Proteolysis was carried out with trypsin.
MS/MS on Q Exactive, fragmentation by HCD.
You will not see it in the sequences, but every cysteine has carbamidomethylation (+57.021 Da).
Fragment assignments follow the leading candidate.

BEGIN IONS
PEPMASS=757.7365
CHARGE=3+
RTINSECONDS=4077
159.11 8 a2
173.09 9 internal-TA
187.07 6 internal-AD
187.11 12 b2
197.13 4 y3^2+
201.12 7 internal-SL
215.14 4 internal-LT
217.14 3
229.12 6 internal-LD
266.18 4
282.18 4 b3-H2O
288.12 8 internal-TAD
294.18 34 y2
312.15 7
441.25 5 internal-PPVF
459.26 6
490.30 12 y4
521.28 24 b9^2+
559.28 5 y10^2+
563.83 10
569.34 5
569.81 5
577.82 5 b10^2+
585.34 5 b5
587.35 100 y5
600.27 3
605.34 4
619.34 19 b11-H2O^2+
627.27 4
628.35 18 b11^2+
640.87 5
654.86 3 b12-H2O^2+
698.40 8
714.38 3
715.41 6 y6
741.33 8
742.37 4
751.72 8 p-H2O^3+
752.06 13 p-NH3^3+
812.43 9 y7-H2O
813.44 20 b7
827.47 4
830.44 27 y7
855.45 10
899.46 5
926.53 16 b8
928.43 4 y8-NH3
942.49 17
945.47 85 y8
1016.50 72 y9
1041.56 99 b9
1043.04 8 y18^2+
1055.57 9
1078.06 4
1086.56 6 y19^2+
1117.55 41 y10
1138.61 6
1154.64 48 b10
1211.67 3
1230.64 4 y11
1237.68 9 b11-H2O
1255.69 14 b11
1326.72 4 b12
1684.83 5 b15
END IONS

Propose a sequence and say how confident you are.
VSLERLDLDLTADS(+27.99)QPPVFK (good, 90%)

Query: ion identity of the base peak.
The ion y5 gives the peak at m/z 587.35; it corresponds to the last 5 residues (PPVFK), charge 1+.

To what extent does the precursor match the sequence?
Calculated m/z: 757.7338; error: +3.6 ppm.

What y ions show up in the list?
y2, y3, y4, y5, y6, y7, y8, y9, y10, y11, y18 and y19.